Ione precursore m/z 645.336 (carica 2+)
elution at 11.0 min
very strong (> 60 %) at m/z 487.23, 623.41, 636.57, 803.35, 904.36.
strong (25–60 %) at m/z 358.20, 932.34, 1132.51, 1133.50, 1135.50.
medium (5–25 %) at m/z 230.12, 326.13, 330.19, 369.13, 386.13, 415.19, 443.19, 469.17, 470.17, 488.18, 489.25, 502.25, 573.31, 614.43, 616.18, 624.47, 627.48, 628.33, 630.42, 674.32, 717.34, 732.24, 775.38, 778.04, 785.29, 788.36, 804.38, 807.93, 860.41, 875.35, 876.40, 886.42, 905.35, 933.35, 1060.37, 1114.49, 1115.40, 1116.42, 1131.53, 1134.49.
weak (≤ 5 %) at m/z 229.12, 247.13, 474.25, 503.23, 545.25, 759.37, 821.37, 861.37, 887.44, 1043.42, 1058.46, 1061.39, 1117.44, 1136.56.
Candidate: (tmt)-QGSATETPGGR
P(correct): 0.99
Modifications: a TMT 6/10/11-plex tag on the N-terminus
Intensity explained: 60%
Cleavages seen: 9 of 10
Source protein: LBH domain containing 1 (Lbhd1, A0A087WPA0)
Protein's organism: Mus musculus
Observed mass: 1288.657 Da
Marked peaks: 803.35 [b6]; 487.23 [y5]; 636.57 [parent-H2O²⁺]; 904.36 [b7]; 932.34 [y10]; 358.20 [b1]; 369.13 [y4-NH3]; 386.13 [y4]; 804.38 [b6+i]; 674.32 [b5]; 573.31 [b4]; 933.35 [y10+i]; 905.35 [b7+i]; 1115.40 [b10]; 788.36 [y8]; 330.19 [a1]; 488.18 [y5+i]; 717.34 [y7]; 502.25 [b3]; 875.35 [y9]; 785.29 [b6-H2O]; 415.19 [b2]; 775.38 [a6]; 616.18 [y6]; 886.42 [b7-H2O]; 469.17 [y5-H2O]; 1116.42 [b10+i]; 503.23 [b3+i]; 545.25 [a4]; 474.25 [a3]; 1058.46 [b9]

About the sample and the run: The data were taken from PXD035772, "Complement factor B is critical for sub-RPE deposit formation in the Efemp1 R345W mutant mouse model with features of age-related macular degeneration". Taxon: Mus musculus. Enzymatic digestion was performed using trypsin. Setup: Orbitrap Fusion Lumos, CID. MS2 resolution: low (0.5 m/z tolerance).